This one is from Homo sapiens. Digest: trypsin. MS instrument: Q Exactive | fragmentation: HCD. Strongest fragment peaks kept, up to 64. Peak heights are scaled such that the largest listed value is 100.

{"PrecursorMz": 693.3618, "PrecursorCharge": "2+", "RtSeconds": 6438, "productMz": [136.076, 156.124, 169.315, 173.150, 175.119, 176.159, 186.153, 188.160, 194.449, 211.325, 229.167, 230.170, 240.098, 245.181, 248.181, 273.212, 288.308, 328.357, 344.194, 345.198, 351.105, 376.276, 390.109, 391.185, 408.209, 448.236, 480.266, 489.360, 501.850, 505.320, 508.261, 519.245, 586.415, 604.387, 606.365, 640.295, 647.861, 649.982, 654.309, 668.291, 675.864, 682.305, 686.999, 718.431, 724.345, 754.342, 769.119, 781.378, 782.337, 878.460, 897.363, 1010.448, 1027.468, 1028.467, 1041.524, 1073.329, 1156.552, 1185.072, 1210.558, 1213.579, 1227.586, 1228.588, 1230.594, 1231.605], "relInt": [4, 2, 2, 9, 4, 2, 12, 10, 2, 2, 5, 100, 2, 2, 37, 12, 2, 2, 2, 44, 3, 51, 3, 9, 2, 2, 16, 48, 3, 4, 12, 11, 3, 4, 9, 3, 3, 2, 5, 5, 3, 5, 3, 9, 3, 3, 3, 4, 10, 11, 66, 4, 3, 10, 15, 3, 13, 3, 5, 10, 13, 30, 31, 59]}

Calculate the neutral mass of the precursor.
It is 1384.709 Da, since (m/z − 1.00728) × 2 gives that value.

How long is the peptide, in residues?
It contains 7 residues.

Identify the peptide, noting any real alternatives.
1. [TMT6plex]-DYC[Carbamidomethyl]NDLK[TMT6plex]	almost certain, 99%

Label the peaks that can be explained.
m/z 230.170: intact tag
m/z 897.363: b5
m/z 376.276: y1
m/z 489.360: y2
m/z 345.198: b1
m/z 480.266: a2
m/z 1041.524: y6
m/z 508.261: b2
m/z 878.460: y5
m/z 782.337: b4
m/z 718.431: y4
m/z 668.291: b3
m/z 604.387: y3
m/z 136.076: imm(Y)
m/z 1010.448: b6
m/z 640.295: a3
m/z 754.342: a4
m/z 390.109: int. C[Carbamidomethyl]ND